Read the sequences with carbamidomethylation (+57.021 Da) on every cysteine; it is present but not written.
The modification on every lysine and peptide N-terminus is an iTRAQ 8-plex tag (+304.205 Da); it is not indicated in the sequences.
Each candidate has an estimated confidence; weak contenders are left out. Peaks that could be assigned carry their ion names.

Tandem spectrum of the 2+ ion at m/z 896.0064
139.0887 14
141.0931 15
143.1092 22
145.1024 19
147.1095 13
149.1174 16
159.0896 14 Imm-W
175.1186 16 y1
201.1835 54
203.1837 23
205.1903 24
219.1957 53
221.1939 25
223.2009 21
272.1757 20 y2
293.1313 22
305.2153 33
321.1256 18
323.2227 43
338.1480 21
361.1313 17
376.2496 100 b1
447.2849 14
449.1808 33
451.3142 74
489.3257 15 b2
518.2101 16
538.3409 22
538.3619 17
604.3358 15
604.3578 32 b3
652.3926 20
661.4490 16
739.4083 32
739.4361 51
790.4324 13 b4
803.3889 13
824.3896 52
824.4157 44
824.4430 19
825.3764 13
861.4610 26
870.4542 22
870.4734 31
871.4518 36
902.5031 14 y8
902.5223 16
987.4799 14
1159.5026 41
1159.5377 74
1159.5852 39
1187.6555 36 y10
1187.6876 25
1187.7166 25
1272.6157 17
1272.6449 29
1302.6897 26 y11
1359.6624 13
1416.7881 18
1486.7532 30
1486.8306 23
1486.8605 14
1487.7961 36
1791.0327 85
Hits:
1. AIDWVAFGEIIPR [99%]
Elemental formula: C78[13C]7H131N20[15N]O21
Theoretical neutral mass: 1790.0034 Da
Error: -2.9 ppm
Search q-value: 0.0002
Protein match: ATP synthase subunit d, mitochondrial (ATP5PD, A0ABI8AKQ6)
Residues: 10-22

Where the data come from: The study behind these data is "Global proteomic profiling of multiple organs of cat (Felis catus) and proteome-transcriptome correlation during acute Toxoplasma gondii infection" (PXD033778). The sample under study is from Felis catus. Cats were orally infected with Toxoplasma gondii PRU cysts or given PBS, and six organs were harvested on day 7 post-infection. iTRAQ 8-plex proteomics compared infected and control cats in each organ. The sample: time: 7 days post-infection. The protease here was trypsin. Recorded on TripleTOF 5600.